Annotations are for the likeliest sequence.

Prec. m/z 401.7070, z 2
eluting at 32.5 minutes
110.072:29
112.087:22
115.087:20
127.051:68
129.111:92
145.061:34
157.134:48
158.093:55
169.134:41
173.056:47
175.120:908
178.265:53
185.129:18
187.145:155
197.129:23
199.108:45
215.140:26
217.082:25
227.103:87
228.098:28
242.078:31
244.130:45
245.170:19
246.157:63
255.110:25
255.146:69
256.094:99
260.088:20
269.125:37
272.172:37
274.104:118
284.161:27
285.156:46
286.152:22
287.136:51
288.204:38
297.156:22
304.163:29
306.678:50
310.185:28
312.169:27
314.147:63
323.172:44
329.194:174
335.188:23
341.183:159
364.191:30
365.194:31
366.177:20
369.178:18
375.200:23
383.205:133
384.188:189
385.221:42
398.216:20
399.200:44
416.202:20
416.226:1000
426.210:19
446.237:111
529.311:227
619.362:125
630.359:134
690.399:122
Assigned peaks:
175.12: y1 +R
272.17: y2 +P
329.19: y3 +G
416.23: y4 +S
529.31: y5 +I
630.36: y6 +T
173.06: b2 +GD
274.10: b3 +T
158.09: y1-NH3
255.15: y2-NH3
312.17: y3-NH3
398.22: y4-H2O
399.20: y4-NH3
306.68: y6-H2O 2+
364.19: y7-H2O 2+
256.09: b3-H2O
369.18: b4-H2O
145.06: a2
187.15: internal-TI-CO
197.13: internal-TI-H2O
215.14: internal-TI
217.08: internal-DT
112.09: imm R-NH3
Candidate peptides:
1. GDTISGPR (confidence 99%)
Formula: C32H55N11O13; Precursor error: +1.7 ppm; Explained intensity: 61%; Cleavages seen: 6 of 7; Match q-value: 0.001; Protein match: Hypothetical conserved protein (RHE_PF00105, Q2JZI8); Residues: 265-272; Species: Rhizobium etli; Order not shown by the fragments: G1-D2

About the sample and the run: Sample organism: Rhizobium etli CFN 42. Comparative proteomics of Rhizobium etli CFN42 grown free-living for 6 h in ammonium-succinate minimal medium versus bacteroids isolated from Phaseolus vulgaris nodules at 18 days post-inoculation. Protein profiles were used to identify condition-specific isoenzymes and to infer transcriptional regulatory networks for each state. Experimental condition: strain: CFN42; material: free-living cells; setting: free-living culture; time: 6 h growth; medium: minimal medium with ammonium chloride and succinate. Peptides were generated by digestion with trypsin. The mass spectrometer used was LTQ, with HCD as the fragmentation method.